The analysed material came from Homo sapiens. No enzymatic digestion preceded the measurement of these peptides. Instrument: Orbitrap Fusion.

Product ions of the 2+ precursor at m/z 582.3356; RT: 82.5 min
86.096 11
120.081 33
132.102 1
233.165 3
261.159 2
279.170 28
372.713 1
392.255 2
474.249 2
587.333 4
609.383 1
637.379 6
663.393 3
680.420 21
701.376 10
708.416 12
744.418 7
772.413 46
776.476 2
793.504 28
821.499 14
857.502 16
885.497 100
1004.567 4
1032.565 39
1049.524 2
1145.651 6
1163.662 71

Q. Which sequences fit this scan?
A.
- RM(ox)AVIGGAIFL | 0.99

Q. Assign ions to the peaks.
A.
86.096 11 immonium L/I
120.081 33 immonium F
132.102 1 y1
233.165 3 unassigned
261.159 2 y2-H2O
279.170 28 y2
372.713 1 unassigned
392.255 2 y3
474.249 2 b4
587.333 4 b5
609.383 1 unassigned
637.379 6 b7-CH4SO
663.393 3 unassigned
680.420 21 unassigned
701.376 10 b7
708.416 12 b8-CH4SO
744.418 7 a8
772.413 46 b8
776.476 2 unassigned
793.504 28 unassigned
821.499 14 b9-CH4SO
857.502 16 a9
885.497 100 b9
1004.567 4 a10
1032.565 39 b10
1049.524 2 unassigned
1145.651 6 unassigned
1163.662 71 precursor

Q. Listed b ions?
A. b4, b5, b7, b8, b9 and b10.

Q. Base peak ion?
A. m/z 885.497 represents b9, namely the first 9 residues (RMAVIGGAI), charge 1+.

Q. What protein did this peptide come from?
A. Claudin-1 (CLDN1, O95832), residues 117 to 127.